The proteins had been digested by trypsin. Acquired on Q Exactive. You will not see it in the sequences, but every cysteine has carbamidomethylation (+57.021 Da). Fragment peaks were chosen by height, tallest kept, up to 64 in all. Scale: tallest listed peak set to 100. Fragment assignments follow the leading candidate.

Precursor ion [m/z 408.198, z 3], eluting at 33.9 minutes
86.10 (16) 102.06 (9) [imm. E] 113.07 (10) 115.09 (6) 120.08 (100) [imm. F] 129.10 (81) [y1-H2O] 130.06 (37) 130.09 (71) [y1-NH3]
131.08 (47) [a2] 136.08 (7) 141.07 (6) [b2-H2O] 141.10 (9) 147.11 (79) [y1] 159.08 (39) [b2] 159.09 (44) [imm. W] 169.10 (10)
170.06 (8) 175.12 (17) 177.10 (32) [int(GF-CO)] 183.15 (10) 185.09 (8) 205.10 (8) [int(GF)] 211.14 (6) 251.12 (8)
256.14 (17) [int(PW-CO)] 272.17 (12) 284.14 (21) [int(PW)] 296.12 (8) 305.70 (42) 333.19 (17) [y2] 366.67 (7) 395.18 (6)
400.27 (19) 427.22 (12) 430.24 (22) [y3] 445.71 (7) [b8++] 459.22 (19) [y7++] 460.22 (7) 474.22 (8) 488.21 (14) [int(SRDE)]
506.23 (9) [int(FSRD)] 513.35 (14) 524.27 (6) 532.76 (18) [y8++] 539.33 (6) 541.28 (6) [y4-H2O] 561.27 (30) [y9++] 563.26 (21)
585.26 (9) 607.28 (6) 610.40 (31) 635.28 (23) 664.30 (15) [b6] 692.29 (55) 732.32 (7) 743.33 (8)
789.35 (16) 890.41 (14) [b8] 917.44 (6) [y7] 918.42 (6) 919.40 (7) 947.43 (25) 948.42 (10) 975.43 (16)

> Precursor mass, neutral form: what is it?
Take the m/z, subtract 1.00728, multiply what remains by 3, and you get 1221.572 Da.

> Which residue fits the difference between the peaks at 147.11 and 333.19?
The two peaks differ by 186.08; this matches tryptophan (W), residue mass 186.08.

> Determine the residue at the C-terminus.
Residue: lysine (K).

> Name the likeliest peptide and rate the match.
1. TGFSRDEPWK, 99%

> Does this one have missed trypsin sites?
1 left uncut: after R5.

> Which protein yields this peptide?
Putative Nitrite oxidoreductase, beta subunit (NITMOv2_4027, A0A0K2GHK9), residues 157 to 166; number of other genes with the same peptide: 4.